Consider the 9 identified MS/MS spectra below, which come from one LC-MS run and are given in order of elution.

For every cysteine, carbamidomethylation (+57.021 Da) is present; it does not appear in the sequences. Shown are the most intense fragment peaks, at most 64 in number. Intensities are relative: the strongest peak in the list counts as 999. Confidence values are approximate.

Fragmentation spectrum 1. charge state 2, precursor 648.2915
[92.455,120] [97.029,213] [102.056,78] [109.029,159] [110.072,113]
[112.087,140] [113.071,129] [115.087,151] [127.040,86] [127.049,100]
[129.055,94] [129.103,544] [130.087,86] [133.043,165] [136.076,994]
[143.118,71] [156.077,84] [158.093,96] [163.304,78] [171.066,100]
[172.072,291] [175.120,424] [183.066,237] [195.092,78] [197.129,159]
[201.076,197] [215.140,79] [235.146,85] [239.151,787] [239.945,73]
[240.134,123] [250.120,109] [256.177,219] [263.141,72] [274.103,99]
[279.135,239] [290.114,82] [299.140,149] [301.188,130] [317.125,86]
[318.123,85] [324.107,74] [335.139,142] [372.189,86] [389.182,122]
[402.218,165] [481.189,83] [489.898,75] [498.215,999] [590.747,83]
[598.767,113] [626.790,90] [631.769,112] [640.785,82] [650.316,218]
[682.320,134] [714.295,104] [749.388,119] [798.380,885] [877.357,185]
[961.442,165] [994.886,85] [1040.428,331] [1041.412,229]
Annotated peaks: 112.087 R-NH3 immonium | 133.043 C(cam) immonium | 136.076 Y immonium | 158.093 y1-NH3 | 175.120 y1 | 239.151 b2-NH3 | 256.177 b2 | 318.123 y2-NH3 | 402.218 b3-NH3 | 481.189 y3-NH3 | 498.215 y3 | 598.767 y8++ | 714.295 y5 | 798.380 b6 | 877.357 y6 | 961.442 b7 | 1040.428 y7
Putative peptide: VRYYTDYCR 90%
Modified residues: only the fixed ones
Molecular formula: C57H82N16O17S
Precursor error: -6.2 ppm
Order not shown by the fragments: T5-D6

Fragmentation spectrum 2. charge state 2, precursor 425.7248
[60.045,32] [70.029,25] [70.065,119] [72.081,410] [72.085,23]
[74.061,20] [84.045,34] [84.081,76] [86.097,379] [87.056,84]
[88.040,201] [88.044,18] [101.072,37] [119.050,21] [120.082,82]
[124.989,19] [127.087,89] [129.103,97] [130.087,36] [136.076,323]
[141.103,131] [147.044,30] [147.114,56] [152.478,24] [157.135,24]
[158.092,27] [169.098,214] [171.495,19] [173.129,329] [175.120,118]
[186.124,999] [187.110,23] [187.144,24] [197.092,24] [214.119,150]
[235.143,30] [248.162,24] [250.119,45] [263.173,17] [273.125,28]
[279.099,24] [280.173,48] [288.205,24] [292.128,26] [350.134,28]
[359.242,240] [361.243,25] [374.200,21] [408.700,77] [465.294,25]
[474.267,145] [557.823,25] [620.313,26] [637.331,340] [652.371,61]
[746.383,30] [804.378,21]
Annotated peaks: 72.081 V immonium | 86.097 L/I immonium | 87.056 a1 | 88.040 D immonium | 136.076 Y immonium | 158.092 y1-NH3 | 175.120 y1 | 186.124 a2 | 197.092 b2-NH3 | 214.119 b2 | 279.099 internal YD | 288.205 y2 | 350.134 internal YDA | 359.242 y3 | 474.267 y4 | 620.313 y5-NH3 | 637.331 y5
Putative peptide: NVYDALR 99%
Modified residues: none
Molecular formula: C37H59N11O12
Precursor error: +0.7 ppm
Order not shown by the fragments: N1-V2

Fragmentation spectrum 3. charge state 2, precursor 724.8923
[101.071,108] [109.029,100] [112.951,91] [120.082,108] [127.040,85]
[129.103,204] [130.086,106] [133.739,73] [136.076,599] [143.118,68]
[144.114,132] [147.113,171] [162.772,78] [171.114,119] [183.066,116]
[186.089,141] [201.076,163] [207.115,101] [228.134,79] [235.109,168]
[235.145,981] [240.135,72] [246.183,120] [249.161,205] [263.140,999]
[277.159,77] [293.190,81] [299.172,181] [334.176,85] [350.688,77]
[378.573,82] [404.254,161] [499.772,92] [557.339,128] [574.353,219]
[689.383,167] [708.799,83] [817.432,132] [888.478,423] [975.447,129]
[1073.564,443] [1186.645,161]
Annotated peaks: 101.071 Q immonium | 129.103 y1-H2O | 130.086 y1-NH3 | 136.076 Y immonium | 143.118 internal IG-CO | 147.113 y1 | 171.114 internal IG | 186.089 internal GQ | 235.145 a2 | 246.183 y2 | 263.140 b2 | 299.172 internal IGQ | 334.176 internal YIG | 404.254 y4 | 499.772 y10-H2O++ | 557.339 y6-NH3 | 574.353 y6 | 689.383 y7 | 817.432 y8 | 888.478 y9 | 1073.564 y11 | 1186.645 y12
Putative peptide: VYIGQAQDGISAVK 99%
Modified residues: none
Molecular formula: C64H105N17O21
Precursor error: +2.0 ppm
Order not shown by the fragments: V1-Y2, G4-Q5, G9-I10, S11-A12

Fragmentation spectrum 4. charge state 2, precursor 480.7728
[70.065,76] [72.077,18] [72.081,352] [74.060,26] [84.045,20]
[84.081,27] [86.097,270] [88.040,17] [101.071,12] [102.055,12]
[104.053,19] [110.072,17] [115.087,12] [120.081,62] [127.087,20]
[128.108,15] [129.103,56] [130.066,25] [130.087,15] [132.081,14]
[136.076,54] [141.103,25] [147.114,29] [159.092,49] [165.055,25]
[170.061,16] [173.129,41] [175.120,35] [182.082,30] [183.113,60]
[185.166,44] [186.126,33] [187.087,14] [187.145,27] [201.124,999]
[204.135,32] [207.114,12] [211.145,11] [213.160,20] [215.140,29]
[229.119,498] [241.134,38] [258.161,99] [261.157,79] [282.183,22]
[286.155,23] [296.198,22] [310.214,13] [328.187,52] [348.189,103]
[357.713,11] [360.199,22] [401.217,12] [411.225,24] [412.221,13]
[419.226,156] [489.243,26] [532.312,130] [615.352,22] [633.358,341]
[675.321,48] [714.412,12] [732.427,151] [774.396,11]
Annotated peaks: 72.081 V immonium | 74.060 T immonium | 84.081 K-NH3 immonium | 86.097 L/I immonium | 88.040 a1 | 129.103 y1-H2O | 130.087 y1-NH3 | 147.114 y1 | 185.166 internal LV-CO | 186.126 y2-H2O | 187.145 internal TL-CO | 201.124 a2 | 204.135 y2 | 213.160 internal LV | 215.140 internal TL | 229.119 b2 | 261.157 y3 | 328.187 b3 | 348.189 y4 | 357.713 y8-H2O++ | 401.217 y5-H2O | 411.225 b4-H2O | 419.226 y5 | 532.312 y6 | 615.352 y7-H2O | 633.358 y7 | 714.412 y8-H2O | 732.427 y8
Putative peptide: DLVTLASGGK 99%
Modified residues: none
Molecular formula: C41H73N11O15
Precursor error: +2.4 ppm
Order not shown by the fragments: D1-L2

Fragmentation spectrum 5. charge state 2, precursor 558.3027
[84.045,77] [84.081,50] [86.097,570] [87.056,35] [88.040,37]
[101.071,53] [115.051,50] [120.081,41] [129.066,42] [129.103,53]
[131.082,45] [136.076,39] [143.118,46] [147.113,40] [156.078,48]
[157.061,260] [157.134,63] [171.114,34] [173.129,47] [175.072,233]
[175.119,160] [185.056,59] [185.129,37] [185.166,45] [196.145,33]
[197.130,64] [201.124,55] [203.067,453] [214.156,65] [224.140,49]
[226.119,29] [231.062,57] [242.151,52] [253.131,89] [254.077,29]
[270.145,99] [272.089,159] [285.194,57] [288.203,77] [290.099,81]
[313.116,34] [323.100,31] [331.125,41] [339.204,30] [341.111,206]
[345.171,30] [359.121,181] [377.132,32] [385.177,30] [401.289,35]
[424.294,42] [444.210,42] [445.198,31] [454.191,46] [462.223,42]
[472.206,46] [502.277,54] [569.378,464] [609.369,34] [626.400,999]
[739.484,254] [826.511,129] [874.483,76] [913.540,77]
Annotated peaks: 86.097 L/I immonium | 88.040 D immonium | 143.118 internal LG-CO | 157.134 internal AL-CO | 171.114 internal LG | 173.129 internal SL-CO | 175.072 a2 | 175.119 y1 | 185.056 b2-H2O | 185.129 internal AL | 201.124 internal SL | 203.067 b2 | 226.119 internal GPA | 272.089 b3-H2O | 285.194 y5++ | 288.203 y2 | 290.099 b3 | 339.204 internal LGPA | 359.121 b4-H2O | 377.132 b4 | 401.289 y3 | 472.206 b5-H2O | 569.378 y5 | 609.369 y6-NH3 | 626.400 y6 | 739.484 y7 | 826.511 y8 | 913.540 y9
Putative peptide: SDSSLGPALLR 90%
Modified residues: none
Molecular formula: C47H82N14O17
Precursor error: -6.6 ppm
Order not shown by the fragments: S1-D2, P7-A8

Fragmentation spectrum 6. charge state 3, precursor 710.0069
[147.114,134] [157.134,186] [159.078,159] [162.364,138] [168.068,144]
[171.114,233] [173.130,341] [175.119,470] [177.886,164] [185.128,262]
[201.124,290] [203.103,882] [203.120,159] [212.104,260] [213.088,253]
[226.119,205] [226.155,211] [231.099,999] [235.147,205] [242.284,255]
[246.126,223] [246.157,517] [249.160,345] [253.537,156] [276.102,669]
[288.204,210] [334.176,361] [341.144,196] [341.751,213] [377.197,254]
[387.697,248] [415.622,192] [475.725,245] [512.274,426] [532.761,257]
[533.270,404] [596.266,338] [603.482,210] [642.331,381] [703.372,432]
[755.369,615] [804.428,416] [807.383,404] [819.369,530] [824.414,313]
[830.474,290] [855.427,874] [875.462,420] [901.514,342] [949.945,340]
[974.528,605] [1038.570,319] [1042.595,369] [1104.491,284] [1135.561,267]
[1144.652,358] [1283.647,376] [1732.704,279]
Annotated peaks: 175.119 y1 | 203.103 a2 | 213.088 b2-H2O | 231.099 b2 | 246.157 y2 | 642.331 y13++ | 830.474 y8 | 855.427 y17++ | 901.514 y9 | 1038.570 y10 | 1283.647 y13
Putative peptide: TETSPDDVGGMHAAEGILTAR 90%
Modified residues: none
Molecular formula: C87H142N26O34S
Precursor error: +4.0 ppm
Order not shown by the fragments: T1-E2, T3-S4, P5-V8, G9-M11, A14-T19

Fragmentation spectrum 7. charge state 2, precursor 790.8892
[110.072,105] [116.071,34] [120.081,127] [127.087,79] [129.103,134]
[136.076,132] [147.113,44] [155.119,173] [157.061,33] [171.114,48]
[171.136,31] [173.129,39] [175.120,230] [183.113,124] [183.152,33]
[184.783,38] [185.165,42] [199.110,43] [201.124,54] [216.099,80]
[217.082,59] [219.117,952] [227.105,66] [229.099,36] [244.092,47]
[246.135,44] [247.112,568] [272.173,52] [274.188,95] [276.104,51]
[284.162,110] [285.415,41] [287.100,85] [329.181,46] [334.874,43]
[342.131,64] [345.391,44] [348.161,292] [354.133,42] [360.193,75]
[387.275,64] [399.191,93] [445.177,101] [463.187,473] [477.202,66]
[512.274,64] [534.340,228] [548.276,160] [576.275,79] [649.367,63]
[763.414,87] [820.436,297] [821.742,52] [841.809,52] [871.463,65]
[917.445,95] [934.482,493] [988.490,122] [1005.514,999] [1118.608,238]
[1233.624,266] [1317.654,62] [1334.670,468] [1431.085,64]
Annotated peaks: 120.081 F immonium | 173.129 internal VT-CO | 175.120 y1 | 183.113 b2-CH4SO | 201.124 internal VT | 217.082 internal TD | 219.117 a2 | 229.099 b2-H2O | 247.112 b2 | 274.188 y2 | 284.162 b3-CH4SO | 287.100 internal GND | 348.161 b3 | 387.275 y3 | 399.191 b4-CH4SO | 445.177 b4-H2O | 463.187 b4 | 512.274 b5-CH4SO | 534.340 y4 | 548.276 a5 | 576.275 b5 | 649.367 y5 | 763.414 y6 | 820.436 y7 | 917.445 y8-NH3 | 934.482 y8 | 988.490 y9-NH3 | 1005.514 y9 | 1118.608 y10 | 1233.624 y11 | 1317.654 y12-NH3 | 1334.670 y12
Putative peptide: M[Oxidation]VTDIANGNDFLVR 99%
Modified residues: oxidation on M1
Molecular formula: C67H109N19O23S
Precursor error: -1.6 ppm
Order not shown by the fragments: M1-V2

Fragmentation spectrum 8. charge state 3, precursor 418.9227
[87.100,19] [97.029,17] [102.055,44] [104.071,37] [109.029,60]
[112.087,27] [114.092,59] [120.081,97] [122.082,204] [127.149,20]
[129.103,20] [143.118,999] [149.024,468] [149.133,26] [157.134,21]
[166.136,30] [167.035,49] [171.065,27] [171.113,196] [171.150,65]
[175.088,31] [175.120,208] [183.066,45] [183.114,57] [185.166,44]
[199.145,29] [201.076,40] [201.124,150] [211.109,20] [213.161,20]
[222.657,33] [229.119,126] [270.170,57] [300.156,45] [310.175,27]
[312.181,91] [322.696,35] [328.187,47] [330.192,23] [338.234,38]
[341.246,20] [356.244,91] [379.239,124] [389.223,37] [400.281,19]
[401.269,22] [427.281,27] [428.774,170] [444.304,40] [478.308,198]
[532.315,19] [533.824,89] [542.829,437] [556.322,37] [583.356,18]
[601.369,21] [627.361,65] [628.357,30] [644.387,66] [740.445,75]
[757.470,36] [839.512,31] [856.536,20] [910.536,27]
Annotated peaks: 102.055 E immonium | 112.087 R-NH3 immonium | 143.118 a2 | 171.113 b2 | 171.150 internal VV-CO | 175.120 y1 | 185.166 internal VL-CO | 199.145 internal VV | 201.124 internal EV-CO | 211.109 internal EV-H2O | 213.161 internal VL | 222.657 y3++ | 229.119 internal EV | 300.156 b3 | 310.175 internal EVV-H2O | 322.696 y5++ | 328.187 internal EVV | 379.239 y6++ | 427.281 y3-NH3 | 428.774 y7++ | 444.304 y3 | 478.308 y8++ | 532.315 b10-NH3++ | 533.824 y9-H2O++ | 542.829 y9++ | 556.322 y4-NH3 | 627.361 y5-NH3 | 644.387 y5 | 740.445 y6-NH3 | 757.470 y6 | 839.512 y7-NH3 | 856.536 y7
Putative peptide: GIEVVLAELRR 99%
Modified residues: none
Molecular formula: C55H99N17O16
Precursor error: +0.6 ppm
Order not shown by the fragments: G1-I2, A7-E8, L9-R10

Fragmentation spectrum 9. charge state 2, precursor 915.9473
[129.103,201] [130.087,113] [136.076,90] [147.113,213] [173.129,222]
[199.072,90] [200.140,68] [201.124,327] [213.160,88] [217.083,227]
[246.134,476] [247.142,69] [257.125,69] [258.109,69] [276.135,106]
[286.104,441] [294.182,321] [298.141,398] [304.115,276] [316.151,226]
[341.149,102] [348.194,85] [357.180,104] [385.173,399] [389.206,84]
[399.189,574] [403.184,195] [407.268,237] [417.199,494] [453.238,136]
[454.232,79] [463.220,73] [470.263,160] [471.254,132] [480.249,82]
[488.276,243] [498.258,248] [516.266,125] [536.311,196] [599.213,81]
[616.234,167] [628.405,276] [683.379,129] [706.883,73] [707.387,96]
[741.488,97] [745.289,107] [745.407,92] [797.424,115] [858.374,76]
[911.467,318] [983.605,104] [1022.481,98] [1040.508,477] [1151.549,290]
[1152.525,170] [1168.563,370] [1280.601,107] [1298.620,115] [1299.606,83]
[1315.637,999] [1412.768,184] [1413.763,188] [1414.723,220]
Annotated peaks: 129.103 y1-H2O | 130.087 y1-NH3 | 147.113 y1 | 173.129 a2 | 199.072 internal DT-H2O | 201.124 b2 | 217.083 internal DT | 258.109 internal QE | 276.135 internal FQ | 286.104 internal SDT-H2O | 294.182 y2 | 298.141 b3-H2O | 304.115 internal SDT | 316.151 b3 | 348.194 internal TVF | 389.206 a4 | 399.189 b4-H2O | 403.184 internal SDTV | 407.268 y3 | 417.199 b4 | 463.220 internal DTVF | 488.276 a5 | 498.258 b5-H2O | 516.266 b5 | 536.311 y4 | 683.379 y5 | 797.424 y6 | 911.467 y7 | 1040.508 y8 | 1151.549 y9-NH3 | 1168.563 y9 | 1298.620 y10-NH3 | 1315.637 y10
Putative peptide: LSDTVFQENNFELFK 99%
Modified residues: none
Molecular formula: C84H123N19O27
Precursor error: -1.9 ppm
Order not shown by the fragments: L1-S2

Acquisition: The study sought Arabidopsis apoplastic proteases that cleave bacterial flagellin at the C-terminus of the flg22 epitope. Proteins secreted into submerged culture medium were separated by native two-dimensional electrophoresis, active gel pieces were found with a fluorescence-quenching substrate and identified by in-gel digestion proteomics. Flagellin digests made with medium from wild-type and subtilase mutant plants were compared, and the leaf apoplast proteome was compared with the submerged culture medium proteome. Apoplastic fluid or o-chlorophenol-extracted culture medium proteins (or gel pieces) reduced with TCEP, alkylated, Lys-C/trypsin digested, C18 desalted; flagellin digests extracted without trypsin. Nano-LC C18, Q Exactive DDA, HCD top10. Experimental condition: organism: Arabidopsis thaliana; strain: Columbia; material: submerged culture medium; genotype: wild type; medium: B5 liquid medium with 1% sucrose; extract: Lys-C/trypsin digest. Proteolysis was carried out with trypsin. Peptides were fragmented with HCD and the spectra were recorded on Q Exactive.